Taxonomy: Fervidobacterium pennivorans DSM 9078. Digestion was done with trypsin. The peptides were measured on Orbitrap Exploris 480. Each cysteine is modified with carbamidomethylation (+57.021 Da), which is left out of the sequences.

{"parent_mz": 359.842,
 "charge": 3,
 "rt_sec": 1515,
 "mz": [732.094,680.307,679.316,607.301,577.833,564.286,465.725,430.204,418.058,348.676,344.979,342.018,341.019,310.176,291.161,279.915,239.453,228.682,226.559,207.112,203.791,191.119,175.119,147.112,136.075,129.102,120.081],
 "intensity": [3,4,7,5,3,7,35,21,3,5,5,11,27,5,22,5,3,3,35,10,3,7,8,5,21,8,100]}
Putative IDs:
1. FAYDSYRR: 0.99
Formula: C49H68N14O14
Monoisotopic mass: 1076.5039 Da
Intensity explained: 63%
Backbone bonds with an ion: 5 of 7
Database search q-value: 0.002
Protein match: Pyruvate, phosphate dikinase (Ferpe_0884, H9UBV4)
Residues: 133-140
Protein's organism: Fervidobacterium pennivorans
Annotation: 175.119 y1, 291.161 y4^2, 348.676 y5^2, 430.204 y6^2, 465.725 y7^2, 564.286 y4-NH3, 679.316 y5-NH3, 191.119 a2, 120.081 immonium F, 136.075 immonium Y